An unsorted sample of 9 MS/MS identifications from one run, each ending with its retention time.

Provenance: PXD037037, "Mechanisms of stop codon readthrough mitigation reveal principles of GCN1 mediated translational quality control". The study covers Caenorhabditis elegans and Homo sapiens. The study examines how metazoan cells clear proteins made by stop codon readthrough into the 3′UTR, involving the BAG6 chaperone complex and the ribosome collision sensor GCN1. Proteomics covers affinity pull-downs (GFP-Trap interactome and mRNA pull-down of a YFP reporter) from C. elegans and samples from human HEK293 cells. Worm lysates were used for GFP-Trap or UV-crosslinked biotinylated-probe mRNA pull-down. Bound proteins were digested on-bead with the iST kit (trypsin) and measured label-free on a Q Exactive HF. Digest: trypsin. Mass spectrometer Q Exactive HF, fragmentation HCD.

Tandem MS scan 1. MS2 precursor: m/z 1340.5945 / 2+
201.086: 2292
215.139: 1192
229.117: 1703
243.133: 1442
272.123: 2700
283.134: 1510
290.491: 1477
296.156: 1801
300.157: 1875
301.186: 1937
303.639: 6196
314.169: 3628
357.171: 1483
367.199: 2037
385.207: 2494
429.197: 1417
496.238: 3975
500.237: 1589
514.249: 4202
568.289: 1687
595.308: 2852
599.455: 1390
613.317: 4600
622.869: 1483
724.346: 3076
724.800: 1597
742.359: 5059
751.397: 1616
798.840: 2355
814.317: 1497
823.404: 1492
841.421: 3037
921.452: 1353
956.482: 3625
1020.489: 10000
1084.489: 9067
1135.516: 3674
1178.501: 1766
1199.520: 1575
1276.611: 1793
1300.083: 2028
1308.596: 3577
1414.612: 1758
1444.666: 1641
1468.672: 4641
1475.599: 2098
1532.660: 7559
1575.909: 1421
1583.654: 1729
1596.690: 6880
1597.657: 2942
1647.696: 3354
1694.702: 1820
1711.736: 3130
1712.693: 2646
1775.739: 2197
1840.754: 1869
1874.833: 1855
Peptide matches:
  ELAAEVEVQDGPNEDGEM[+15.9949]FM[+15.9949]RPGK | 0.99
Assigned peaks:
201.086: 2292 "internal AE"
215.139: 1192 "a2"
229.117: 1703 "internal EV"
243.133: 1442 "b2"
272.123: 2700 "internal AAE"
283.134: 1510 "unassigned"
290.491: 1477 "unassigned"
296.156: 1801 "b3-H2O"
300.157: 1875 "internal AEV"
301.186: 1937 "y3"
303.639: 6196 "unassigned"
314.169: 3628 "b3"
357.171: 1483 "unassigned"
367.199: 2037 "b4-H2O"
385.207: 2494 "b4"
429.197: 1417 "internal AEVE"
496.238: 3975 "b5-H2O"
500.237: 1589 "unassigned"
514.249: 4202 "b5"
568.289: 1687 "unassigned"
595.308: 2852 "b6-H2O"
599.455: 1390 "unassigned"
613.317: 4600 "b6"
622.869: 1483 "unassigned"
724.346: 3076 "b7-H2O"
724.800: 1597 "unassigned"
742.359: 5059 "b7"
751.397: 1616 "y6"
798.840: 2355 "y14^2"
814.317: 1497 "unassigned"
823.404: 1492 "unassigned"
841.421: 3037 "b8"
921.452: 1353 "unassigned"
956.482: 3625 "unassigned"
1020.489: 10000 "y9-CH4SO"
1084.489: 9067 "y9"
1135.516: 3674 "y10-CH4SO"
1178.501: 1766 "unassigned"
1199.520: 1575 "y10"
1276.611: 1793 "unassigned"
1300.083: 2028 "unassigned"
1308.596: 3577 "precursor-CH4SO^2"
1414.612: 1758 "unassigned"
1444.666: 1641 "unassigned"
1468.672: 4641 "unassigned"
1475.599: 2098 "unassigned"
1532.660: 7559 "unassigned"
1575.909: 1421 "unassigned"
1583.654: 1729 "unassigned"
1596.690: 6880 "b15"
1597.657: 2942 "unassigned"
1647.696: 3354 "y15-CH4SO"
1694.702: 1820 "unassigned"
1711.736: 3130 "unassigned"
1712.693: 2646 "unassigned"
1775.739: 2197 "unassigned"
1840.754: 1869 "unassigned"
1874.833: 1855 "y17-CH4SO"
Recorded at 60.9 min

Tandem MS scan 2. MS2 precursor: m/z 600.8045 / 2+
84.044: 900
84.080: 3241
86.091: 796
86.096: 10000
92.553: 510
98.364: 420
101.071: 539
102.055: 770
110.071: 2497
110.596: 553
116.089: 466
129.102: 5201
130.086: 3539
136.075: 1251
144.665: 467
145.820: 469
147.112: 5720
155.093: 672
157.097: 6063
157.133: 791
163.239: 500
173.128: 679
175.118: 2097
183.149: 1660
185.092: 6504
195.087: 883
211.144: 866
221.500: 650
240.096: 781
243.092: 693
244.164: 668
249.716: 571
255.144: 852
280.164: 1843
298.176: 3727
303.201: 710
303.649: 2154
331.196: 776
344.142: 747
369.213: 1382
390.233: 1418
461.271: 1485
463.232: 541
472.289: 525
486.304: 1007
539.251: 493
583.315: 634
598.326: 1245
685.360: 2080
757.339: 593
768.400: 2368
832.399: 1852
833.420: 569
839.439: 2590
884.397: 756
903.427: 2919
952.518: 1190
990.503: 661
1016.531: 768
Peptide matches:
  SPLAM[+15.9949]SHASGVK | 0.99
Assigned peaks:
84.044: 900 "unassigned"
84.080: 3241 "K-NH3 immonium"
86.091: 796 "unassigned"
86.096: 10000 "L/I immonium"
92.553: 510 "unassigned"
98.364: 420 "unassigned"
101.071: 539 "unassigned"
102.055: 770 "unassigned"
110.071: 2497 "H immonium"
110.596: 553 "unassigned"
116.089: 466 "unassigned"
129.102: 5201 "y1-H2O"
130.086: 3539 "y1-NH3"
136.075: 1251 "unassigned"
144.665: 467 "unassigned"
145.820: 469 "unassigned"
147.112: 5720 "y1"
155.093: 672 "unassigned"
157.097: 6063 "a2"
157.133: 791 "unassigned"
163.239: 500 "unassigned"
173.128: 679 "unassigned"
175.118: 2097 "unassigned"
183.149: 1660 "internal PL-CO"
185.092: 6504 "b2"
195.087: 883 "unassigned"
211.144: 866 "internal PL"
221.500: 650 "unassigned"
240.096: 781 "unassigned"
243.092: 693 "unassigned"
244.164: 668 "unassigned"
249.716: 571 "unassigned"
255.144: 852 "unassigned"
280.164: 1843 "b3-H2O"
298.176: 3727 "b3"
303.201: 710 "y3"
303.649: 2154 "unassigned"
331.196: 776 "unassigned"
344.142: 747 "unassigned"
369.213: 1382 "b4"
390.233: 1418 "y4"
461.271: 1485 "y5"
463.232: 541 "unassigned"
472.289: 525 "unassigned"
486.304: 1007 "unassigned"
539.251: 493 "unassigned"
583.315: 634 "unassigned"
598.326: 1245 "y6"
685.360: 2080 "y7"
757.339: 593 "unassigned"
768.400: 2368 "y8-CH4SO"
832.399: 1852 "y8"
833.420: 569 "unassigned"
839.439: 2590 "y9-CH4SO"
884.397: 756 "unassigned"
903.427: 2919 "y9"
952.518: 1190 "y10-CH4SO"
990.503: 661 "b11-CH4SO"
1016.531: 768 "unassigned"
Recorded at 14.8 min

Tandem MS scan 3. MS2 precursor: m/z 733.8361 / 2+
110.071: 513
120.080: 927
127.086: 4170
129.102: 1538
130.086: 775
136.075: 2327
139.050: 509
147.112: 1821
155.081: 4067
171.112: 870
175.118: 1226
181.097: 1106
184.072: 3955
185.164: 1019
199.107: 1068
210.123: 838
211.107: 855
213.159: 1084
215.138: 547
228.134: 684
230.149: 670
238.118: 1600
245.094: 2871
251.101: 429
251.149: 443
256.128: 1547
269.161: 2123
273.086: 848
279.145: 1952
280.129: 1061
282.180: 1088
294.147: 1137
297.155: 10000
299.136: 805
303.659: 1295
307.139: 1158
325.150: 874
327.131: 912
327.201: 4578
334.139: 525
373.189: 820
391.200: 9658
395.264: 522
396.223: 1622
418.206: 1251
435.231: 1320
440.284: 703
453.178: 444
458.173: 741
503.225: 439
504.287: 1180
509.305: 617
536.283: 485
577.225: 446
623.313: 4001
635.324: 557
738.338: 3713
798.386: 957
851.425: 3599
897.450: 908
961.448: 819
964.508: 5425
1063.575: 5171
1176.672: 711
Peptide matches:
  GPTSYYYMLPM[+15.9949]K | 0.99
Assigned peaks:
110.071: 513 "unassigned"
120.080: 927 "unassigned"
127.086: 4170 "a2"
129.102: 1538 "y1-H2O"
130.086: 775 "y1-NH3"
136.075: 2327 "Y immonium"
139.050: 509 "unassigned"
147.112: 1821 "y1"
155.081: 4067 "b2"
171.112: 870 "unassigned"
175.118: 1226 "unassigned"
181.097: 1106 "unassigned"
184.072: 3955 "unassigned"
185.164: 1019 "unassigned"
199.107: 1068 "unassigned"
210.123: 838 "unassigned"
211.107: 855 "unassigned"
213.159: 1084 "unassigned"
215.138: 547 "unassigned"
228.134: 684 "a3"
230.149: 670 "y2-CH4SO"
238.118: 1600 "b3-H2O"
245.094: 2871 "unassigned"
251.101: 429 "unassigned"
251.149: 443 "unassigned"
256.128: 1547 "b3"
269.161: 2123 "unassigned"
273.086: 848 "unassigned"
279.145: 1952 "unassigned"
280.129: 1061 "unassigned"
282.180: 1088 "unassigned"
294.147: 1137 "y2"
297.155: 10000 "unassigned"
299.136: 805 "unassigned"
303.659: 1295 "unassigned"
307.139: 1158 "unassigned"
325.150: 874 "b4-H2O"
327.131: 912 "unassigned"
327.201: 4578 "y3-CH4SO"
334.139: 525 "unassigned"
373.189: 820 "y3-H2O"
391.200: 9658 "y3"
395.264: 522 "unassigned"
396.223: 1622 "unassigned"
418.206: 1251 "unassigned"
435.231: 1320 "unassigned"
440.284: 703 "y4-CH4SO"
453.178: 444 "unassigned"
458.173: 741 "internal YYM"
503.225: 439 "unassigned"
504.287: 1180 "y4"
509.305: 617 "unassigned"
536.283: 485 "unassigned"
577.225: 446 "internal SYYY"
623.313: 4001 "unassigned"
635.324: 557 "y5"
738.338: 3713 "unassigned"
798.386: 957 "y6"
851.425: 3599 "unassigned"
897.450: 908 "y7-CH4SO"
961.448: 819 "y7"
964.508: 5425 "unassigned"
1063.575: 5171 "unassigned"
1176.672: 711 "unassigned"
Recorded at 70.7 min

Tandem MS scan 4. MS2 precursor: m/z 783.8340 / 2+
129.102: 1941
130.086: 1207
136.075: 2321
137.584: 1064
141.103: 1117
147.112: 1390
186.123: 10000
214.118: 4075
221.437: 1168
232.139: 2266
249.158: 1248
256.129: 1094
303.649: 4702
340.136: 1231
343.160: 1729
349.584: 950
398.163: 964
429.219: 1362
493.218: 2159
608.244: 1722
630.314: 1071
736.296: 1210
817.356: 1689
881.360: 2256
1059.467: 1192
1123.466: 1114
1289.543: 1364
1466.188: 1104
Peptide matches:
  NVETNQC[+57.0215]LDNM[+15.9949]GR | 0.99
Assigned peaks:
129.102: 1941 "unassigned"
130.086: 1207 "unassigned"
136.075: 2321 "unassigned"
137.584: 1064 "unassigned"
141.103: 1117 "unassigned"
147.112: 1390 "unassigned"
186.123: 10000 "a2"
214.118: 4075 "b2"
221.437: 1168 "unassigned"
232.139: 2266 "y2"
249.158: 1248 "unassigned"
256.129: 1094 "unassigned"
303.649: 4702 "unassigned"
340.136: 1231 "unassigned"
343.160: 1729 "b3"
349.584: 950 "unassigned"
398.163: 964 "unassigned"
429.219: 1362 "y4-CH4SO"
493.218: 2159 "y4"
608.244: 1722 "y5"
630.314: 1071 "unassigned"
736.296: 1210 "unassigned"
817.356: 1689 "y7-CH4SO"
881.360: 2256 "y7"
1059.467: 1192 "y9-CH4SO"
1123.466: 1114 "y9"
1289.543: 1364 "unassigned"
1466.188: 1104 "unassigned"
Recorded at 24.5 min

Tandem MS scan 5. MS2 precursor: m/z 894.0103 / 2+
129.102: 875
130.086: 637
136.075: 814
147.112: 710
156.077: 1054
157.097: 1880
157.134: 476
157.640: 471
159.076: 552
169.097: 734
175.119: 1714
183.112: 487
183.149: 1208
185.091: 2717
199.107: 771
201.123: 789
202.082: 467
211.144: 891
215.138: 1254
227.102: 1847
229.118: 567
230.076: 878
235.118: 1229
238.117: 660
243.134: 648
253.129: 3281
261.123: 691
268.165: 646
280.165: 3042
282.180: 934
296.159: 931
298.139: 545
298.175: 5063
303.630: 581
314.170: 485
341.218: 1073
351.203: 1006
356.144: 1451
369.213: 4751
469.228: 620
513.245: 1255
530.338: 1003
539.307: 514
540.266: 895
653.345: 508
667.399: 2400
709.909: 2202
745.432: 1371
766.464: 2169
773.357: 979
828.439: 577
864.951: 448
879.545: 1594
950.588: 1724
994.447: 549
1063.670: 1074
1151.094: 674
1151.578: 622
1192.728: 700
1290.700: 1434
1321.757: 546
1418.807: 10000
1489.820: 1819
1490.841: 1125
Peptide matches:
  SPIAPEELALVHNLRK | 0.99
Assigned peaks:
129.102: 875 "y1-H2O"
130.086: 637 "y1-NH3"
136.075: 814 "unassigned"
147.112: 710 "y1"
156.077: 1054 "unassigned"
157.097: 1880 "a2"
157.134: 476 "unassigned"
157.640: 471 "unassigned"
159.076: 552 "unassigned"
169.097: 734 "internal AP"
175.119: 1714 "unassigned"
183.112: 487 "unassigned"
183.149: 1208 "internal PI-CO"
185.091: 2717 "b2"
199.107: 771 "internal PE-CO"
201.123: 789 "unassigned"
202.082: 467 "unassigned"
211.144: 891 "internal PI"
215.138: 1254 "internal EL-CO"
227.102: 1847 "internal PE"
229.118: 567 "unassigned"
230.076: 878 "unassigned"
235.118: 1229 "unassigned"
238.117: 660 "unassigned"
243.134: 648 "internal EL"
253.129: 3281 "unassigned"
261.123: 691 "unassigned"
268.165: 646 "unassigned"
280.165: 3042 "b3-H2O"
282.180: 934 "internal PIA"
296.159: 931 "internal ELA-H2O"
298.139: 545 "internal APE"
298.175: 5063 "b3"
303.630: 581 "unassigned"
314.170: 485 "internal ELA"
341.218: 1073 "a4"
351.203: 1006 "b4-H2O"
356.144: 1451 "internal PEE"
369.213: 4751 "b4"
469.228: 620 "internal PEEL"
513.245: 1255 "unassigned"
530.338: 1003 "y4"
539.307: 514 "unassigned"
540.266: 895 "internal PEELA"
653.345: 508 "internal PEELAL"
667.399: 2400 "y5"
709.909: 2202 "y12^2"
745.432: 1371 "y13^2"
766.464: 2169 "y6"
773.357: 979 "unassigned"
828.439: 577 "unassigned"
864.951: 448 "unassigned"
879.545: 1594 "y7"
950.588: 1724 "y8"
994.447: 549 "unassigned"
1063.670: 1074 "y9"
1151.094: 674 "unassigned"
1151.578: 622 "unassigned"
1192.728: 700 "y10"
1290.700: 1434 "unassigned"
1321.757: 546 "y11"
1418.807: 10000 "y12"
1489.820: 1819 "unassigned"
1490.841: 1125 "unassigned"
Recorded at 70.0 min

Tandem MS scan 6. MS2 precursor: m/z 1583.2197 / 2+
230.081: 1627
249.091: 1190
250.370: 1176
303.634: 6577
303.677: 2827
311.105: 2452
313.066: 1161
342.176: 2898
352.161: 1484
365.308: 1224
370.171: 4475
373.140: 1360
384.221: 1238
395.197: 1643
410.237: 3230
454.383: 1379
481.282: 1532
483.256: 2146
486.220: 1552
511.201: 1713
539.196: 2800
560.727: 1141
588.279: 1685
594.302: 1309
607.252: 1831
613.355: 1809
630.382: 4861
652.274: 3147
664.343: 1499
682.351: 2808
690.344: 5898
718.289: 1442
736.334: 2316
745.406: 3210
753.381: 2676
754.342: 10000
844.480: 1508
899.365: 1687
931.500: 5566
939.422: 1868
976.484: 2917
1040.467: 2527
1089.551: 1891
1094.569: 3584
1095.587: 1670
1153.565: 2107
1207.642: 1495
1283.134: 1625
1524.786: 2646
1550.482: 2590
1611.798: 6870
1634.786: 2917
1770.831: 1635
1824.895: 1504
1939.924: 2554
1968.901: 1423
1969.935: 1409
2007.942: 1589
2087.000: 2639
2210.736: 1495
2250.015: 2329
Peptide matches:
  YM[+15.9949]NNITYYFDNVSSTELYSVDQELLK | 0.90
Assigned peaks:
230.081: 1627 "unassigned"
249.091: 1190 "unassigned"
250.370: 1176 "unassigned"
303.634: 6577 "unassigned"
303.677: 2827 "unassigned"
311.105: 2452 "b2"
313.066: 1161 "unassigned"
342.176: 2898 "internal NNI"
352.161: 1484 "unassigned"
365.308: 1224 "unassigned"
370.171: 4475 "unassigned"
373.140: 1360 "unassigned"
384.221: 1238 "unassigned"
395.197: 1643 "unassigned"
410.237: 3230 "unassigned"
454.383: 1379 "unassigned"
481.282: 1532 "unassigned"
483.256: 2146 "unassigned"
486.220: 1552 "internal DQEL"
511.201: 1713 "unassigned"
539.196: 2800 "b4"
560.727: 1141 "unassigned"
588.279: 1685 "b5-CH4SO"
594.302: 1309 "unassigned"
607.252: 1831 "unassigned"
613.355: 1809 "y5-NH3"
630.382: 4861 "y5"
652.274: 3147 "b5"
664.343: 1499 "unassigned"
682.351: 2808 "unassigned"
690.344: 5898 "unassigned"
718.289: 1442 "unassigned"
736.334: 2316 "unassigned"
745.406: 3210 "y6"
753.381: 2676 "unassigned"
754.342: 10000 "unassigned"
844.480: 1508 "y7"
899.365: 1687 "b7-NH3"
931.500: 5566 "y8"
939.422: 1868 "unassigned"
976.484: 2917 "unassigned"
1040.467: 2527 "unassigned"
1089.551: 1891 "unassigned"
1094.569: 3584 "y9"
1095.587: 1670 "unassigned"
1153.565: 2107 "unassigned"
1207.642: 1495 "y10"
1283.134: 1625 "unassigned"
1524.786: 2646 "y13"
1550.482: 2590 "unassigned"
1611.798: 6870 "y14"
1634.786: 2917 "unassigned"
1770.831: 1635 "unassigned"
1824.895: 1504 "y16"
1939.924: 2554 "y17"
1968.901: 1423 "unassigned"
1969.935: 1409 "unassigned"
2007.942: 1589 "unassigned"
2087.000: 2639 "y18"
2210.736: 1495 "unassigned"
2250.015: 2329 "unassigned"
Recorded at 128.8 min

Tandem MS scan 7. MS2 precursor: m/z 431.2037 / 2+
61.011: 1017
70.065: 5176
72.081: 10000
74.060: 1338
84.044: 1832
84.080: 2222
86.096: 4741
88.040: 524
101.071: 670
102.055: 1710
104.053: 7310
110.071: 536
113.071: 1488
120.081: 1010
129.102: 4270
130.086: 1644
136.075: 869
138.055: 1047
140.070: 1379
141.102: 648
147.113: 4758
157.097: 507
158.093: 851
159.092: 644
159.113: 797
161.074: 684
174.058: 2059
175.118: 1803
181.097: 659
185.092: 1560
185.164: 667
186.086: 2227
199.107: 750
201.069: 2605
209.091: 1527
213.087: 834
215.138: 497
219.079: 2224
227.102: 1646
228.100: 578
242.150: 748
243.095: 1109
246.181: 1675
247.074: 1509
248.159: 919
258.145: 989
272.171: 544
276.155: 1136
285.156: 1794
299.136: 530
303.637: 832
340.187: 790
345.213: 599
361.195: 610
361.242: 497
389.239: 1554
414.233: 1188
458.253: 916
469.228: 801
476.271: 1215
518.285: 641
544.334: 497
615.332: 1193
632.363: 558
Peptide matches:
  MDPELEK | 0.98
Assigned peaks:
61.011: 1017 "unassigned"
70.065: 5176 "P immonium"
72.081: 10000 "unassigned"
74.060: 1338 "unassigned"
84.044: 1832 "E-H2O immonium"
84.080: 2222 "K-NH3 immonium"
86.096: 4741 "L/I immonium"
88.040: 524 "D immonium"
101.071: 670 "unassigned"
102.055: 1710 "E immonium"
104.053: 7310 "M immonium"
110.071: 536 "unassigned"
113.071: 1488 "unassigned"
120.081: 1010 "unassigned"
129.102: 4270 "y1-H2O"
130.086: 1644 "y1-NH3"
136.075: 869 "unassigned"
138.055: 1047 "unassigned"
140.070: 1379 "unassigned"
141.102: 648 "unassigned"
147.113: 4758 "y1"
157.097: 507 "unassigned"
158.093: 851 "unassigned"
159.092: 644 "unassigned"
159.113: 797 "unassigned"
161.074: 684 "unassigned"
174.058: 2059 "unassigned"
175.118: 1803 "unassigned"
181.097: 659 "unassigned"
185.092: 1560 "unassigned"
185.164: 667 "unassigned"
186.086: 2227 "unassigned"
199.107: 750 "unassigned"
201.069: 2605 "unassigned"
209.091: 1527 "unassigned"
213.087: 834 "unassigned"
215.138: 497 "unassigned"
219.079: 2224 "a2"
227.102: 1646 "unassigned"
228.100: 578 "unassigned"
242.150: 748 "unassigned"
243.095: 1109 "unassigned"
246.181: 1675 "unassigned"
247.074: 1509 "b2"
248.159: 919 "unassigned"
258.145: 989 "y2-H2O"
272.171: 544 "unassigned"
276.155: 1136 "y2"
285.156: 1794 "unassigned"
299.136: 530 "unassigned"
303.637: 832 "unassigned"
340.187: 790 "internal PEL"
345.213: 599 "unassigned"
361.195: 610 "unassigned"
361.242: 497 "unassigned"
389.239: 1554 "y3"
414.233: 1188 "unassigned"
458.253: 916 "unassigned"
469.228: 801 "internal PELE"
476.271: 1215 "unassigned"
518.285: 641 "y4"
544.334: 497 "unassigned"
615.332: 1193 "y5"
632.363: 558 "unassigned"
Recorded at 25.8 min

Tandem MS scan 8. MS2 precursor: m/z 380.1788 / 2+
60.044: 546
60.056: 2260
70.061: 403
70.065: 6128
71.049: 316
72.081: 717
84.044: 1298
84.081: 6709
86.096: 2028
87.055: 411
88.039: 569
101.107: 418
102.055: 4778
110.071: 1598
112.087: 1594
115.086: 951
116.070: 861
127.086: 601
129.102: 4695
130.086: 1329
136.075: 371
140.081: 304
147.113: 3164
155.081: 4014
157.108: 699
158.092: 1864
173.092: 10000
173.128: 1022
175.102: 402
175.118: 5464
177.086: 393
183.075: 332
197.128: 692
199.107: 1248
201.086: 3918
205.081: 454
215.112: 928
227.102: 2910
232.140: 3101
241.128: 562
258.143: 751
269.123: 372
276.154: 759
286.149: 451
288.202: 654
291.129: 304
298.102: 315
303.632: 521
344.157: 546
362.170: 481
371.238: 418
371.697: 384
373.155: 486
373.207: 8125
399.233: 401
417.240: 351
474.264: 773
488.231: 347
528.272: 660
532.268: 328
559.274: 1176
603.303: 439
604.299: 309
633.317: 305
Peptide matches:
  AEADPEK | 0.98
Assigned peaks:
60.044: 546 "unassigned"
60.056: 2260 "unassigned"
70.061: 403 "unassigned"
70.065: 6128 "P immonium"
71.049: 316 "unassigned"
72.081: 717 "unassigned"
84.044: 1298 "E-H2O immonium"
84.081: 6709 "K-NH3 immonium"
86.096: 2028 "unassigned"
87.055: 411 "unassigned"
88.039: 569 "D immonium"
101.107: 418 "K immonium"
102.055: 4778 "E immonium"
110.071: 1598 "unassigned"
112.087: 1594 "unassigned"
115.086: 951 "unassigned"
116.070: 861 "unassigned"
127.086: 601 "unassigned"
129.102: 4695 "y1-H2O"
130.086: 1329 "y1-NH3"
136.075: 371 "unassigned"
140.081: 304 "unassigned"
147.113: 3164 "y1"
155.081: 4014 "unassigned"
157.108: 699 "unassigned"
158.092: 1864 "unassigned"
173.092: 10000 "a2"
173.128: 1022 "unassigned"
175.102: 402 "unassigned"
175.118: 5464 "unassigned"
177.086: 393 "unassigned"
183.075: 332 "b2-H2O"
197.128: 692 "unassigned"
199.107: 1248 "unassigned"
201.086: 3918 "b2"
205.081: 454 "unassigned"
215.112: 928 "unassigned"
227.102: 2910 "unassigned"
232.140: 3101 "unassigned"
241.128: 562 "unassigned"
258.143: 751 "y2-H2O"
269.123: 372 "unassigned"
276.154: 759 "y2"
286.149: 451 "unassigned"
288.202: 654 "unassigned"
291.129: 304 "unassigned"
298.102: 315 "unassigned"
303.632: 521 "unassigned"
344.157: 546 "unassigned"
362.170: 481 "unassigned"
371.238: 418 "unassigned"
371.697: 384 "unassigned"
373.155: 486 "unassigned"
373.207: 8125 "y3"
399.233: 401 "unassigned"
417.240: 351 "unassigned"
474.264: 773 "unassigned"
488.231: 347 "y4"
528.272: 660 "unassigned"
532.268: 328 "unassigned"
559.274: 1176 "y5"
603.303: 439 "unassigned"
604.299: 309 "unassigned"
633.317: 305 "unassigned"
Recorded at 7.0 min

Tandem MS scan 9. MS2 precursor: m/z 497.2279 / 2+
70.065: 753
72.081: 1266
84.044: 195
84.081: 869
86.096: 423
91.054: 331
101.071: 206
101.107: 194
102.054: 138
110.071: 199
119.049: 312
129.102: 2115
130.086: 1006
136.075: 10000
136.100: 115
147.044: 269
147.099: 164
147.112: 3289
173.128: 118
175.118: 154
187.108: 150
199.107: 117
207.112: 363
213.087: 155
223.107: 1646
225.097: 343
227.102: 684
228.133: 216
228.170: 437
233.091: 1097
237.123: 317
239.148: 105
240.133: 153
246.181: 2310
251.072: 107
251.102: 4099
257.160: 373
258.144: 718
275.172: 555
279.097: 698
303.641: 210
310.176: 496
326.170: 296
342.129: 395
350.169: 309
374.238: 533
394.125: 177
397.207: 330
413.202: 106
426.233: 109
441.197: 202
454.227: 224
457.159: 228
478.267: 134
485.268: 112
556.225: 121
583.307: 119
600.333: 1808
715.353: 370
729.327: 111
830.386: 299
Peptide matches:
  YDDPEVQK | 0.99
Assigned peaks:
70.065: 753 "P immonium"
72.081: 1266 "V immonium"
84.044: 195 "E-H2O immonium"
84.081: 869 "K-NH3 immonium"
86.096: 423 "unassigned"
91.054: 331 "unassigned"
101.071: 206 "Q immonium"
101.107: 194 "K immonium"
102.054: 138 "E immonium"
110.071: 199 "unassigned"
119.049: 312 "unassigned"
129.102: 2115 "y1-H2O"
130.086: 1006 "y1-NH3"
136.075: 10000 "Y immonium"
136.100: 115 "unassigned"
147.044: 269 "unassigned"
147.099: 164 "unassigned"
147.112: 3289 "y1"
173.128: 118 "unassigned"
175.118: 154 "unassigned"
187.108: 150 "unassigned"
199.107: 117 "internal PE-CO"
207.112: 363 "unassigned"
213.087: 155 "internal DP"
223.107: 1646 "unassigned"
225.097: 343 "unassigned"
227.102: 684 "internal PE"
228.133: 216 "internal VQ"
228.170: 437 "unassigned"
233.091: 1097 "unassigned"
237.123: 317 "unassigned"
239.148: 105 "unassigned"
240.133: 153 "unassigned"
246.181: 2310 "unassigned"
251.072: 107 "unassigned"
251.102: 4099 "a2"
257.160: 373 "y2-H2O"
258.144: 718 "y2-NH3"
275.172: 555 "y2"
279.097: 698 "b2"
303.641: 210 "unassigned"
310.176: 496 "unassigned"
326.170: 296 "internal PEV"
342.129: 395 "internal DPE"
350.169: 309 "unassigned"
374.238: 533 "y3"
394.125: 177 "b3"
397.207: 330 "unassigned"
413.202: 106 "unassigned"
426.233: 109 "unassigned"
441.197: 202 "internal DPEV"
454.227: 224 "internal PEVQ"
457.159: 228 "internal DDPE"
478.267: 134 "unassigned"
485.268: 112 "y4-H2O"
556.225: 121 "unassigned"
583.307: 119 "y5-NH3"
600.333: 1808 "y5"
715.353: 370 "y6"
729.327: 111 "unassigned"
830.386: 299 "y7"
Recorded at 19.2 min